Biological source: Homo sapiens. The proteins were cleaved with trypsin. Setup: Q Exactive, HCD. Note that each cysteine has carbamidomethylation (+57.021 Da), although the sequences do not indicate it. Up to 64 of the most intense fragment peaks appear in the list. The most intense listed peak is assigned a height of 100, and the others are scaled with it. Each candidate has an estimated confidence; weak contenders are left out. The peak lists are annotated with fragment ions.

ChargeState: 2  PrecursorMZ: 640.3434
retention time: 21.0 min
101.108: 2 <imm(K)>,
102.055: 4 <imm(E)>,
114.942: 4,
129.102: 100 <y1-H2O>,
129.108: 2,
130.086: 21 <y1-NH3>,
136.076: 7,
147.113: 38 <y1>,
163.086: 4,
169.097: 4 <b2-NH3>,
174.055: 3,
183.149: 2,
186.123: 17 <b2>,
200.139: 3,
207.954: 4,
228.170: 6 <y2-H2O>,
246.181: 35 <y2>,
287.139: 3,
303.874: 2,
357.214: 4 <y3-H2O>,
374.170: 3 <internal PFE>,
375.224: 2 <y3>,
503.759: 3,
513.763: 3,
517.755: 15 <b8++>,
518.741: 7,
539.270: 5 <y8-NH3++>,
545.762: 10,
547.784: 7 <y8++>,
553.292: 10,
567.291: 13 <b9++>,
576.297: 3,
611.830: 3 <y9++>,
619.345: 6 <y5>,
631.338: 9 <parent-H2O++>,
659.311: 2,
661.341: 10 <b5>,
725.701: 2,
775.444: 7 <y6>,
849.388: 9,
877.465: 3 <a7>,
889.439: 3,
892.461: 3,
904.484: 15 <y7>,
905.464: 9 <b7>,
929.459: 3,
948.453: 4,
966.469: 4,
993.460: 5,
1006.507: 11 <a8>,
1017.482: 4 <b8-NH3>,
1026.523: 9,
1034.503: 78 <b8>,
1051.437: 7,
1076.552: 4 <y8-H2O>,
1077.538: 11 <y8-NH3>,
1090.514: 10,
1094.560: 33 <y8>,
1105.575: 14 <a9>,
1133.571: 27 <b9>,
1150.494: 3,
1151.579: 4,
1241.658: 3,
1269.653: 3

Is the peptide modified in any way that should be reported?
Yes. What should be reported: oxidation to kynurenine on W3.

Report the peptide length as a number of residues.
Length: 10 residues.

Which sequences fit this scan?
GKW[+3.9949]ERPFEVK, 0.90

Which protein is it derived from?
Alpha-1-antitrypsin (SERPINA1, P01009), residues 216 to 225.

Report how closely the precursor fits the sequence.
The m/z should be 640.3433 in theory, so the error is +0.1 ppm.

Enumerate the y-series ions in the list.
y1, y2, y3, y5, y6, y7, y8 and y9.

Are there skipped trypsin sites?
1 left uncut: after K2.